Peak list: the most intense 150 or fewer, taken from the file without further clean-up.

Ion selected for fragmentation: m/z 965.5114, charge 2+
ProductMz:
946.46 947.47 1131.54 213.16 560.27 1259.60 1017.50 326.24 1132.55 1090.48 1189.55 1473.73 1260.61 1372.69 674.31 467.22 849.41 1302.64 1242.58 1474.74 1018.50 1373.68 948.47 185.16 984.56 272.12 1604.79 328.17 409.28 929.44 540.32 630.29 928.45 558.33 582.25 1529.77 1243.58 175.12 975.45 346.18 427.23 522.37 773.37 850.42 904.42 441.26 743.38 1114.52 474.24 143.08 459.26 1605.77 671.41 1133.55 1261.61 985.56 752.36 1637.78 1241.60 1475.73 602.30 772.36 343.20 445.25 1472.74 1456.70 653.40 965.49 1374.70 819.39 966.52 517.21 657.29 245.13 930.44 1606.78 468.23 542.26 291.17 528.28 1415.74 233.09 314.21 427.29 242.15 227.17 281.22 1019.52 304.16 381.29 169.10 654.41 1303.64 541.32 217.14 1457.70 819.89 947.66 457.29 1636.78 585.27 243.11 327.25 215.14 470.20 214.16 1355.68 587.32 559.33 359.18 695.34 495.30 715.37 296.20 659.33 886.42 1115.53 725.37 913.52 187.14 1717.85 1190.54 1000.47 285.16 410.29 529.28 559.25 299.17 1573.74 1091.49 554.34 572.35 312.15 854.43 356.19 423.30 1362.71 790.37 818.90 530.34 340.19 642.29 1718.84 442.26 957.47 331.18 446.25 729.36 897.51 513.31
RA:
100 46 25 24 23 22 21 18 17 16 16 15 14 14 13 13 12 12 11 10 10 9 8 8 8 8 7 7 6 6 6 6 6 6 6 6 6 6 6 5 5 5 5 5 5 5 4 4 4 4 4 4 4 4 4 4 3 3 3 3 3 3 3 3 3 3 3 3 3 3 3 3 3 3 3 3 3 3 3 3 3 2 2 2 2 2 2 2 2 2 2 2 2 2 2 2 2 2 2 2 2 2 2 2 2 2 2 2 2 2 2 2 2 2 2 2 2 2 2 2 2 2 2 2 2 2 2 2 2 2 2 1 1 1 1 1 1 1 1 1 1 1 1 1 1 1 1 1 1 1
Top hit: VLLMTLQNAPPGLDYER (prob. 99%)
Molecular formula: C86H140N22O26S
Calculated mass: 1929.0030 Da
Matched intensity: 68%
Backbone bonds with an ion: 15 of 16
Observed mass: 1929.008 Da
Stretches of unproven order: V1-L2
Matched peaks:
169.10 → int(AP)
175.12 → y1
185.16 → a2
187.14 → int(TL-CO)
213.16 → b2
214.16 → b2 iso1
215.14 → int(TL)
217.14 → int(LM-CO)
227.17 → int(LL)
233.09 → int(MT)
242.15 → int(LQ)
243.11 → int(QN)
245.13 → int(LM)
304.16 → y2
326.24 → b3
327.25 → b3 iso1
328.17 → int(LMT-H2O)
343.20 → int(TLQ)
346.18 → int(LMT)
356.19 → int(LQN)
457.29 → b4
459.26 → int(LLMT)
467.22 → y3
468.23 → y3 iso1
474.24 → int(MTLQ)
540.32 → b5-H2O
541.32 → b5-H2O iso1
558.33 → b5
559.33 → b5 iso1
582.25 → y4
653.40 → b6-H2O
654.41 → b6-H2O iso1
671.41 → b6
695.34 → y5
752.36 → y6
849.41 → y7
850.42 → y7 iso1
913.52 → b8
928.45 → y8-H2O
929.44 → y8-NH3
930.44 → y8-NH3 iso1
946.46 → y8
947.47 → y8 iso1
948.47 → y8 iso2
984.56 → b9
985.56 → b9 iso1
1000.47 → y9-NH3
1017.50 → y9
1018.50 → y9 iso1
1019.52 → y9 iso2
1114.52 → y10-NH3
1115.53 → y10-NH3 iso1
1131.54 → y10
1132.55 → y10 iso1
1133.55 → y10 iso2
1241.60 → y11-H2O
1242.58 → y11-NH3
1243.58 → y11-NH3 iso1
1259.60 → y11
1260.61 → y11 iso1
1261.61 → y11 iso2
1372.69 → y12
1373.68 → y12 iso1
1456.70 → y13-NH3
1457.70 → y13-NH3 iso1
1473.73 → y13
1474.74 → y13 iso1
1475.73 → y13 iso2
1604.79 → y14
1717.85 → y15
1718.84 → y15 iso1
Further peaks fit a co-eluting peptide: AAEMGGLLVDAMVNPGDGSK, charge 2, m/z 966.46; its peaks: b2 143.08, b3 272.12, y3 291.17, b6 517.21, y6 560.27, b7 630.29, y7 674.31, b8 743.38, y9 904.42, b10 957.47, y11 1090.48, y12 1189.55, y13 1302.64, y15 1472.74, y16 1529.77

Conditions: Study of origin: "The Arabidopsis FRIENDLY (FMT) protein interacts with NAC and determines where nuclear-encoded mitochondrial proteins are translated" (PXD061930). The sample analysed here came from Arabidopsis thaliana. Sample conditions: material: seedlings; time: 8 days growth, 6 h biotin labelling; medium: liquid medium; extract: streptavidin-purified biotinylated proteins, on-bead trypsin digest. The digesting enzyme was trypsin. The data come from Q Exactive Plus.